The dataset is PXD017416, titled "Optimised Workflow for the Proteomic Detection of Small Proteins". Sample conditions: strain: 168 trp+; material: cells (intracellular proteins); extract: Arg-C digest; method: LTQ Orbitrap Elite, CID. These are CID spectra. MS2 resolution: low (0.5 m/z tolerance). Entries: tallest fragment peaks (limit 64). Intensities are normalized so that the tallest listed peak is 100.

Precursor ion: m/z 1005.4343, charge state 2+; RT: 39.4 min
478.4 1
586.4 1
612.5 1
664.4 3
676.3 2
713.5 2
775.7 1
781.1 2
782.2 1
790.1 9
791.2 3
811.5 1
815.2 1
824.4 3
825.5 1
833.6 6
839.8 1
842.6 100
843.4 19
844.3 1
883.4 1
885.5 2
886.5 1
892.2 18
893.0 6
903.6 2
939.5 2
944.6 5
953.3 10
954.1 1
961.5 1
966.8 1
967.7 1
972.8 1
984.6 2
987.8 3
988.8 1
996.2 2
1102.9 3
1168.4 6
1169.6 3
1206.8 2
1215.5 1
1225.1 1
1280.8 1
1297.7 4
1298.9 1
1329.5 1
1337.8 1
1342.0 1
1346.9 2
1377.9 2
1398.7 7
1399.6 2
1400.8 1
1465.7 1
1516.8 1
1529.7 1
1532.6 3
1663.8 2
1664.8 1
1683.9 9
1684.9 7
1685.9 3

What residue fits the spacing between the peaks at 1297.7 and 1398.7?
The gap is 101.0, which matches threonine (T), residue mass 101.0.

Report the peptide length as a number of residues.
18 amino acid residues.

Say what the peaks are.
664.4 y6, 1297.7 y11, 1398.7 y12, 1683.9 y15, 892.2 y16^2+, 1532.6 b14, 953.3 b17^2+, 833.6 y15-H2O^2+, 842.6 b8 or y15^2+, 1298.9 y11 M+1, 1399.6 y12 M+1, 1684.9 y15 M+1

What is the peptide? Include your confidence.
LNVPGMTEC[Carbamidomethyl]PSC[Carbamidomethyl]GEMKLS
P(correct): 99%

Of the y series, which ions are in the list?
y6, y11, y12, y15 and y16.

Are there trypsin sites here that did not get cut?
1 left uncut: after K16.